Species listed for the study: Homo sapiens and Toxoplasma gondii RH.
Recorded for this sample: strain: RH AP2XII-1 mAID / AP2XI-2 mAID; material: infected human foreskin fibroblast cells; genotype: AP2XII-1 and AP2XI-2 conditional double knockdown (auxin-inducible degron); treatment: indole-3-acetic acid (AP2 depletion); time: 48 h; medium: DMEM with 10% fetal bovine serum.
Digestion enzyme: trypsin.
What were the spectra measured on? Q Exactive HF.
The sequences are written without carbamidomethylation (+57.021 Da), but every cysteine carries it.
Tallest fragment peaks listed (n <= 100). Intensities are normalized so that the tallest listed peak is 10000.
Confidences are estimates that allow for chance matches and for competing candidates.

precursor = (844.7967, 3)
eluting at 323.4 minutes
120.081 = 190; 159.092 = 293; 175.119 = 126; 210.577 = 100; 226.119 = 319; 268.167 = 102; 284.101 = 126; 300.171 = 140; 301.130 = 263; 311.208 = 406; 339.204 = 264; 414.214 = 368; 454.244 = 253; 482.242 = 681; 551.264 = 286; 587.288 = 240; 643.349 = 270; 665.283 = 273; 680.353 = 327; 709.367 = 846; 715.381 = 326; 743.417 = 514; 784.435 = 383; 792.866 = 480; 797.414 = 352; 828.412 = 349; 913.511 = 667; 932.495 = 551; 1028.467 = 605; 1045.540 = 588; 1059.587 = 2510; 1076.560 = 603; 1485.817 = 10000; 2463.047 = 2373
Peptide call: [-17.0265]-QALWNLPAGLPTEVITLQEEAKK
Assignment confidence: possible
Ion assignments: 159.092 = immonium W; 226.119 = PAG internal; 268.167 = a3; 300.171 = LW internal; 301.130 = WN internal; 339.204 = LPAG internal; 414.214 = LWN internal; 454.244 = a4; 482.242 = b4; 709.367 = b6; 743.417 = y13++; 1059.587 = y9; 1485.817 = y13